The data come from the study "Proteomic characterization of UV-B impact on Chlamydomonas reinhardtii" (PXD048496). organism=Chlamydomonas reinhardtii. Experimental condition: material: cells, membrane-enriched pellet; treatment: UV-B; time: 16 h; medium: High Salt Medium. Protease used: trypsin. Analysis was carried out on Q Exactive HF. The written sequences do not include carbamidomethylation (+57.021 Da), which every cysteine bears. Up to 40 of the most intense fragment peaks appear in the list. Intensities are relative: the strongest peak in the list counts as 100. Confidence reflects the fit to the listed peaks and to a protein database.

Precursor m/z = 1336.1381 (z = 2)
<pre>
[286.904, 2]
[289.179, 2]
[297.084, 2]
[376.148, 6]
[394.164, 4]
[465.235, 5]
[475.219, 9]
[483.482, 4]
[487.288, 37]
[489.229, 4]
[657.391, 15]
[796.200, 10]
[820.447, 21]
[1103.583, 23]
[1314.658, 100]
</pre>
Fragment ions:
- 487.288: y5
- 657.391: y7 +GL
- 820.447: y8 +Y
- 1103.583: y11 +PAD
- 1314.658: y13 +PN
- 394.164: b3 +ETY
- 376.148: b3-18
- 475.219: b4-18
Candidate: ETYVLYQCGTAAPNPADYGLPAATK
Chance of being right: 0.90
Mods: only the fixed ones | Molecular formula: C119H179N29O39S | Calculated mass: 2670.2636 Da | Mass error: -0.7 ppm | Intensity explained: 88% | Taxon: Chlamydomonas reinhardtii